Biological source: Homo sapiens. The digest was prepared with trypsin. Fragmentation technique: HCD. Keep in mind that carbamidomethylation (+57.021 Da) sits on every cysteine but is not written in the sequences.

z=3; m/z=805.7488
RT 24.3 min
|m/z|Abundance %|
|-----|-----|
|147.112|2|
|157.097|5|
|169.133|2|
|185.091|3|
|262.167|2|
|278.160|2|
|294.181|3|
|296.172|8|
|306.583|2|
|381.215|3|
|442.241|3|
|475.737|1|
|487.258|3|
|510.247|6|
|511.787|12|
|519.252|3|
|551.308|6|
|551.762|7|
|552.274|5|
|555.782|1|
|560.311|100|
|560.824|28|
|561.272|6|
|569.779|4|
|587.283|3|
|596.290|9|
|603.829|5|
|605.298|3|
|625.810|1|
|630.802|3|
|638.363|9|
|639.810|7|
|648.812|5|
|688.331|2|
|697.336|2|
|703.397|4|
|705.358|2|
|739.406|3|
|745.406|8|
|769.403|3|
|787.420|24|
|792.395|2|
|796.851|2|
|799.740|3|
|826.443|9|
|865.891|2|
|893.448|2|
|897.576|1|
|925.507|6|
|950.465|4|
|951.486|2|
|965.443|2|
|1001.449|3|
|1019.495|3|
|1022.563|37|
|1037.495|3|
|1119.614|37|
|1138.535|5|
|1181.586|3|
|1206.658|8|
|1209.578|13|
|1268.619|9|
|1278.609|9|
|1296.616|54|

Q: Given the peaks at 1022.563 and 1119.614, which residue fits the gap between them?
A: Between the peaks lies a gap of 97.051, matching proline (P), for which the residue mass is 97.053.

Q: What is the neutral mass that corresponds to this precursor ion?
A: With 1.00728 as the proton mass, (m/z − 1.00728) × 3 = 2414.225 Da.

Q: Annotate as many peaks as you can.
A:
ion	m/z
y1	147.11
y4	442.24
y6	638.36
y7	739.41
y8	826.44
y9	925.51
y10	1022.56
y10^2	511.79
y11	1119.61
y11^2	560.31
y12	1206.66
y12^2	603.83
b2	296.17
b6	705.36
b7	792.40
b8	893.45
b9	950.47
b9^2	475.74
b10	1037.50
b10^2	519.25
b11	1138.54
b11^2	569.78
b12	1209.58
b12^2	605.30
b13	1296.62
b13^2	648.81
b14^2	697.34
y11-18^2	551.31
b2-18	278.16
b6-17	688.33
b10-18	1019.50
b10-18^2	510.25
b11-17^2	561.27
b12-18^2	596.29
b13-18	1278.61
b13-18^2	639.81
a12	1181.59
a13	1268.62
parent-18^3	799.74
SP-28 internal	157.10
SP internal	185.09
PPV internal	294.18
SPPV internal	381.22

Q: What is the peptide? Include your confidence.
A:
  (+42.01)-PRPPQSSTGSTASPPVSTPVTGHK, very high, 99%

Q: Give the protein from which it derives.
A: Lipoma-preferred partner (LPP, Q93052), residues 139 to 162.